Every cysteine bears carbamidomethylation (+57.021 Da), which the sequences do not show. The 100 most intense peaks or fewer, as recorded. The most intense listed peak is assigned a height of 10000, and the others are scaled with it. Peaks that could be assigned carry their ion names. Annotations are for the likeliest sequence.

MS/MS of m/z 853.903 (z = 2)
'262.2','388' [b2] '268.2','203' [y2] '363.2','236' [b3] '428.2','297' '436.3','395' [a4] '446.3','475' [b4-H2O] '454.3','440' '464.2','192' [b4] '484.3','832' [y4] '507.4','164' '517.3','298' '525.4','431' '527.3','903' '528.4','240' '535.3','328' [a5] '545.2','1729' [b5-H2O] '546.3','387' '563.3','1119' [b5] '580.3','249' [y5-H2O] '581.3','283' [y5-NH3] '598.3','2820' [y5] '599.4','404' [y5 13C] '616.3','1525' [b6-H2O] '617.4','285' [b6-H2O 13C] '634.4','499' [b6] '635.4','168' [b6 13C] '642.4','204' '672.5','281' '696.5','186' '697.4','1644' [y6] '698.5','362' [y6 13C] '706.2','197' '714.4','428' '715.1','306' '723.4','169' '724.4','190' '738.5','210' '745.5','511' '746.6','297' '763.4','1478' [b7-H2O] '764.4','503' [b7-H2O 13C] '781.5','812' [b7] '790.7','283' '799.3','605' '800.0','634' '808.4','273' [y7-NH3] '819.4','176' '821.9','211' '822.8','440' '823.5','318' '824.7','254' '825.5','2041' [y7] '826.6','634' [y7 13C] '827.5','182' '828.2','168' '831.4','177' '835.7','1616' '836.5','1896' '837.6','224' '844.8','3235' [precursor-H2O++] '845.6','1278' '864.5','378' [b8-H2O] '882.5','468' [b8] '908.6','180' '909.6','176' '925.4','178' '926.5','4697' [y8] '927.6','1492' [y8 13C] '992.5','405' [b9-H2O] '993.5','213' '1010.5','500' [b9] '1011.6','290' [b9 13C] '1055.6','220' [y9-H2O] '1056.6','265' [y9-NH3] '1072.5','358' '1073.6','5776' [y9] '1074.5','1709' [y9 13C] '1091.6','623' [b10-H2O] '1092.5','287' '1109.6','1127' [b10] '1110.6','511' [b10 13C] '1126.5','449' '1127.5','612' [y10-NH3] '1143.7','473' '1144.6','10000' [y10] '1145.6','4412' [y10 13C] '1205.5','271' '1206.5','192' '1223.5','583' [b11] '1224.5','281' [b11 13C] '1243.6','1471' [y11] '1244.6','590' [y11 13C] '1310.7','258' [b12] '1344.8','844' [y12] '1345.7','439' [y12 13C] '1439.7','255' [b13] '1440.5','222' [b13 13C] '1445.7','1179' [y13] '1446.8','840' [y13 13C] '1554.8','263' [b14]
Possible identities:
1. TCTTVAFTQVNSEDK(+6) [99%]
Mods: a heavy SILAC label on K15; Theoretical neutral mass: 1705.7924 Da; Matched intensity: 79%; Source protein: Large ribosomal subunit protein eL8 (RPL7A, P62424); Residues: 198-212; Order taken from the database: T1-C2

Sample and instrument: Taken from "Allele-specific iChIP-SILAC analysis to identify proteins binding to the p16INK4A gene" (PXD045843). Source organism: Homo sapiens. Conditions of this sample: strain: HCT116; material: cells; treatment: anti-FLAG immunoprecipitation (iChIP of p16INK4A locus). enzyme=trypsin. Instrument used: LTQ Orbitrap Velos. Fragmentation used: CID. Expect fragment mass errors of up to 0.5 m/z.